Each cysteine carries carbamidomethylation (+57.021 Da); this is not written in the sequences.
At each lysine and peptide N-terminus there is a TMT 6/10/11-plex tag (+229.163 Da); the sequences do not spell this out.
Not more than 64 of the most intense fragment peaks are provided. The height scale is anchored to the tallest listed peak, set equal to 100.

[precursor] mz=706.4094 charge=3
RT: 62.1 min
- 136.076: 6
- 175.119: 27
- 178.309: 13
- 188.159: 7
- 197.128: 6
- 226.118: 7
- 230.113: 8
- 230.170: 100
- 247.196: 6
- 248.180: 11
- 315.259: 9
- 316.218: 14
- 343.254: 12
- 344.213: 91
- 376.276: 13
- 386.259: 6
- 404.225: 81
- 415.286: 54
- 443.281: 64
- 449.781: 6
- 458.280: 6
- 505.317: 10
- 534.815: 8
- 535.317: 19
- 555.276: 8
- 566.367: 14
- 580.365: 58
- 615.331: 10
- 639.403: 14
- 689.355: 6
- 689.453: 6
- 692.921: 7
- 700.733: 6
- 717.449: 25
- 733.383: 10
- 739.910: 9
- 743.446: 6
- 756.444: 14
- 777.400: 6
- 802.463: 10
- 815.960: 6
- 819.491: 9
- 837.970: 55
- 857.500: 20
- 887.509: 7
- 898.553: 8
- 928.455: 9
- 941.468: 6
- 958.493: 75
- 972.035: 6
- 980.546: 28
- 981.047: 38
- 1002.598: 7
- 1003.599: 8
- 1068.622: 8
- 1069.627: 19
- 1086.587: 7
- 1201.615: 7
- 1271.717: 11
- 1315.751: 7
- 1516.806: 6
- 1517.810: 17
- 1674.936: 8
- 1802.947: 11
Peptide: NVPVYKPQTLDTQR, probability 99%
Modifications: only the fixed ones; Elemental formula: C89[13C]8H159N23[15N]2O27; Monoisotopic mass: 2116.2046 Da; Intensity explained: 67%; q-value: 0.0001; Organism: Mus musculus; Observed mass: 2116.206 Da; Residues the ladder does not order: P3-V4, P7-Q8, L10-D11, T12-Q13
Assignments: y1 175.12, y3 404.23, y6 733.38, y8 958.49, y9 1315.75, y10(2+) 739.91, y12 1674.94, y12(2+) 837.97, y13(2+) 887.51, b1 344.21, b2 443.28, b4 639.40, b5 802.46, b6(2+) 580.37, b8(2+) 692.92, b9(2+) 743.45, b11(2+) 857.50, y8-17 941.47, a1 316.22, a2 415.29, p-17(3+) 700.73, int(VP) 197.13, int(PQ) 226.12, int(QT) 230.11, int(PQTLD) 555.28, int(PVYK) 717.45, Imm-Y 136.08, cleaved tag 230.17

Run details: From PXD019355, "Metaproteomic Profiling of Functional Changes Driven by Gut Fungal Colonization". Taxon: Mus musculus. Sample conditions: material: jejunal tissue. Proteins were proteolysed with trypsin. Peptides were fragmented with HCD and the spectra were recorded on Orbitrap Fusion Lumos.